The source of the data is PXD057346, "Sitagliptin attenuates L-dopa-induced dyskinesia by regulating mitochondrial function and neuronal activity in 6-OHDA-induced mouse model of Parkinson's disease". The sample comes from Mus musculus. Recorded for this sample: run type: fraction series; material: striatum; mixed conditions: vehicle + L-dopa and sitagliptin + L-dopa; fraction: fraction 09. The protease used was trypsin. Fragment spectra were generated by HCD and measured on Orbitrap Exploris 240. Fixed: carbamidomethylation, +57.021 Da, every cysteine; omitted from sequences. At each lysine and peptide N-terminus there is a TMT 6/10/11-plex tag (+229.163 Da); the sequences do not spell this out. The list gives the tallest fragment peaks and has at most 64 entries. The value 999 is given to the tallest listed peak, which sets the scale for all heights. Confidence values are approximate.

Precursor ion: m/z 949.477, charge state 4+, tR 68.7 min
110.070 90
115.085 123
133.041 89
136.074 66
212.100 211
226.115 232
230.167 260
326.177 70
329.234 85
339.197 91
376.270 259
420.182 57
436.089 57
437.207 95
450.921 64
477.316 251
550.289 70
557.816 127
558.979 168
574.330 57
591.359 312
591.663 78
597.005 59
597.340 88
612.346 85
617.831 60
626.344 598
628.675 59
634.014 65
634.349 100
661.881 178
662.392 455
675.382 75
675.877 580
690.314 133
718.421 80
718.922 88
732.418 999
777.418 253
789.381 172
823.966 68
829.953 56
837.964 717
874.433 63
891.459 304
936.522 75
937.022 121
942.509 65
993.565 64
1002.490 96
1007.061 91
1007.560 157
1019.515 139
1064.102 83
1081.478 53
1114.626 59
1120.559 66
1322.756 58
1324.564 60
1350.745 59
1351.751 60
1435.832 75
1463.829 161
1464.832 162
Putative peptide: VVNSSRLEHVLPNPQLLCCDNTQNDANTK, near certain
Modifications: only the fixed ones
Molecular formula: C153[13C]8H266N46[15N]2O53S2
Matched intensity: 80%
Bond coverage: 16 of 28
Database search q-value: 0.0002
Taxon: Mus musculus
Precursor neutral mass: 3793.879 Da
Identified fragments: H immonium 110.070, C(cam) immonium 133.041, internal PN 212.100, internal PQ 226.115, whole tag 230.167, b1 329.234, internal PQL 339.197, y1 376.270, internal CCD 436.089, internal PNPQ 437.207, b10+++ 450.921, y2 477.316, internal PNPQL 550.289, b8++ 557.816, b13+++ 558.979, y3-NH3 574.330, y3 591.359, b4-NH3 612.346, b9-NH3++ 617.831, b9++ 626.344, b15+++ 634.014, b15+++ iso1 634.349, y4 662.392, b10++ 675.877, b11++ 732.418, y5 777.418, b13++ 837.964, y6-NH3 874.433, y6 891.459, y7-NH3 1002.490, b16++ 1007.061, b16++ iso1 1007.560, y7 1019.515, b8 1114.626, y8 1120.559, a10 1322.756, b10 1350.745, b10 iso1 1351.751, a11 1435.832, b11 1463.829, b11 iso1 1464.832
Likely also present: SGNSDVYENEIPGGQYTNLHFQAHSMGLGSK/4 at m/z 949.70, with b5 690.314, b6 789.381, b8 1081.478, b10 1324.564